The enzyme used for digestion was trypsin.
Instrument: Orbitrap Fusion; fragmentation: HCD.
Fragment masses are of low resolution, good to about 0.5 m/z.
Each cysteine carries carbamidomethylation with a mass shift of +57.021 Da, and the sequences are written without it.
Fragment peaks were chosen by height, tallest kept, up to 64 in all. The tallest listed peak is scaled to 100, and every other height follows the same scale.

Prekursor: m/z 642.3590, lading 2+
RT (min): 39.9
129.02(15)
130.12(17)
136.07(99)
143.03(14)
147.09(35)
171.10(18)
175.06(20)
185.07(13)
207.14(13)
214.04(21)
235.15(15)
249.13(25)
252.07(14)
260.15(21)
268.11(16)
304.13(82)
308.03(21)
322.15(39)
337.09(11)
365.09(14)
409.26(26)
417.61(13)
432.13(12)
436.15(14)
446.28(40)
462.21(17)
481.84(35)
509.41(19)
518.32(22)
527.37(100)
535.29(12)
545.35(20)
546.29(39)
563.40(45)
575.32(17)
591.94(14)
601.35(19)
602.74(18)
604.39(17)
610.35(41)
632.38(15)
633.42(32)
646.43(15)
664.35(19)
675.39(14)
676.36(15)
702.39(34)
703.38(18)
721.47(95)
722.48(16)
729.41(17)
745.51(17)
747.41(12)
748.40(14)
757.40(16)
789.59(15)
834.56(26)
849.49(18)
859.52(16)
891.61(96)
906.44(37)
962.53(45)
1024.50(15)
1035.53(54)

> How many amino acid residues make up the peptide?
Peptide length = 13 residues.

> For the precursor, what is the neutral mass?
Neutral mass: 1282.703 Da; formula: (m/z − 1.00728) × 2.

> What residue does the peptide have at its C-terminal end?
Lysine [K].

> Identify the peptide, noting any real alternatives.
GTYAGLGHPAVIK
How sure: confident, 99%

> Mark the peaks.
[(129.02, "y(1)-H2O+"), (130.12, "y(1)-NH3+"), (136.07, "imm Y"), (147.09, "y(1)+"), (260.15, "y(2)+"), (304.13, "b(3)-H2O+"), (322.15, "b(3)+"), (432.13, "b(5)-H2O+"), (446.28, "y(9)++"), (481.84, "y(10)++"), (509.41, "y(5)-H2O+"), (527.37, "y(5)+"), (535.29, "a(6)+"), (545.35, "b(6)-H2O+"), (563.40, "y(11)++ or b(6)+"), (633.42, "precursor-H2O++"), (664.35, "y(6)+"), (721.47, "y(7)+"), (722.48, "y(7)+ 13C"), (729.41, "a(8)+"), (757.40, "b(8)+"), (834.56, "y(8)+"), (891.61, "y(9)+"), (962.53, "y(10)+"), (1024.50, "b(11)+")]

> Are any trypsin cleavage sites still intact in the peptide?
Missed cleavages: none.

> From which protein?
Glycogen debranching protein (NS319_13685, A0A147HUF3, Sphingomonas sanguinis), residues 200 to 212; the same sequence is also encoded elsewhere (other genes: 3).

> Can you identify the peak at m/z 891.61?
m/z: 891.61 | Ion: y(9)+ | Description: the last 9 residues (GLGHPAVIK), charge 1+